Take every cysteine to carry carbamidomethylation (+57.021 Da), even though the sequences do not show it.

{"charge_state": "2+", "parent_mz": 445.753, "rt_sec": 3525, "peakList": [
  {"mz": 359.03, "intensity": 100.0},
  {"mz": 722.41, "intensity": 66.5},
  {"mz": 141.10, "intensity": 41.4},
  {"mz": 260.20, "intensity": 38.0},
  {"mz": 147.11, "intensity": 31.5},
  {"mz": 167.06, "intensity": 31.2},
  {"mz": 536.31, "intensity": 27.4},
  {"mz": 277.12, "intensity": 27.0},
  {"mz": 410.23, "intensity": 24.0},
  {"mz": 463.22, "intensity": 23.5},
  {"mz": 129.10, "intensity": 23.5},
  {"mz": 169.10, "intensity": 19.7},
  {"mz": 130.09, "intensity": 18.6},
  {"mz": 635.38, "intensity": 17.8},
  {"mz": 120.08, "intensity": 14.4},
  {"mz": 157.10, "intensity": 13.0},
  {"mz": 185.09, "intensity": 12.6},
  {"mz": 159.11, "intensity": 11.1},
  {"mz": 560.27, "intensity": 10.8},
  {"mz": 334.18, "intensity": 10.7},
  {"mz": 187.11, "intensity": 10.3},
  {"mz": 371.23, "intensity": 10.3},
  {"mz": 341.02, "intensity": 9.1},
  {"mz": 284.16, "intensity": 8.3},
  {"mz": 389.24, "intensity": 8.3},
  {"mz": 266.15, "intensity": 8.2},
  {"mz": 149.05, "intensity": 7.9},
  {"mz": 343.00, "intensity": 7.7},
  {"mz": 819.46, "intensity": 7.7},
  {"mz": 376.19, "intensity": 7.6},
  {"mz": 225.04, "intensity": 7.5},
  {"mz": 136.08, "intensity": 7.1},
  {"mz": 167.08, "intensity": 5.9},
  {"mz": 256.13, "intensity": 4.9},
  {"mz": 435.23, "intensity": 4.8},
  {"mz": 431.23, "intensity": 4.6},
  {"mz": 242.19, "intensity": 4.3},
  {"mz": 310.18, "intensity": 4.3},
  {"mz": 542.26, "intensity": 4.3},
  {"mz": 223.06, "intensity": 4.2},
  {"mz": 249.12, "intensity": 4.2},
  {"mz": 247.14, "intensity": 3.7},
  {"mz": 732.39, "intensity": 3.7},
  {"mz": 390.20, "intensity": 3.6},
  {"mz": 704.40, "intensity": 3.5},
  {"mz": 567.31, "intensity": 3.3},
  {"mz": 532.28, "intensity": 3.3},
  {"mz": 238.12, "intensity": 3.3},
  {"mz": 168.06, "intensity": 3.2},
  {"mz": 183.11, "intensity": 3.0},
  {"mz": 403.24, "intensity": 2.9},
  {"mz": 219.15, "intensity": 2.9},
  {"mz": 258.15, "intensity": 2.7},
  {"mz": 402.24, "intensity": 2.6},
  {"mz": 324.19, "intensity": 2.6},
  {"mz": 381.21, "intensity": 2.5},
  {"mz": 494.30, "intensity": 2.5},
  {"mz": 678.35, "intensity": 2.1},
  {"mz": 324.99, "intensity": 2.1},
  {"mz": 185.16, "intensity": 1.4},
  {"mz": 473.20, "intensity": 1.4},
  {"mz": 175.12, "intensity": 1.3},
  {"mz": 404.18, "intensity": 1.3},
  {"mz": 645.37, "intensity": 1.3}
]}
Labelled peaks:
m/z 147.11: y1
m/z 260.20: y2
m/z 389.24: y3
m/z 536.31: y4
m/z 635.38: y5
m/z 722.41: y6
m/z 819.46: y7
m/z 410.23: y7++
m/z 169.10: b2
m/z 256.13: b3
m/z 129.10: y1-H2O
m/z 130.09: y1-NH3
m/z 242.19: y2-H2O
m/z 371.23: y3-H2O
m/z 704.40: y6-H2O
m/z 238.12: b3-H2O
m/z 141.10: a2
m/z 157.10: internal-PS-CO
m/z 159.11: internal-SV-CO
m/z 167.08: internal-PS-H2O
m/z 185.09: internal-PS
m/z 187.11: internal-SV
m/z 219.15: internal-VF-CO
m/z 247.14: internal-VF
m/z 249.12: internal-FE-CO
m/z 266.15: internal-PSV-H2O
m/z 277.12: internal-FE
m/z 284.16: internal-PSV
m/z 334.18: internal-SVF
m/z 376.19: internal-VFE
m/z 390.20: internal-FEI
m/z 431.23: internal-PSVF
m/z 463.22: internal-SVFE
m/z 560.27: internal-PSVFE
m/z 120.08: Imm-F
Putative IDs:
#1 APSVFEIK, 99%
Theoretical neutral mass: 889.4909 Da; Intensity explained: 70%; Neutral mass: 889.491 Da; Stretches of unproven order: none

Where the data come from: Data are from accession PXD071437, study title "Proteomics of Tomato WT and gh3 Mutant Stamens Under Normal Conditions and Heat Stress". The specimen is from Solanum lycopersicum. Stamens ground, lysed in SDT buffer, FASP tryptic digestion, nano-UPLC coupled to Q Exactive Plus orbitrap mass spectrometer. Experimental condition: strain: Micro-Tom; material: stamens from 10 mm floral buds. Enzyme: trypsin.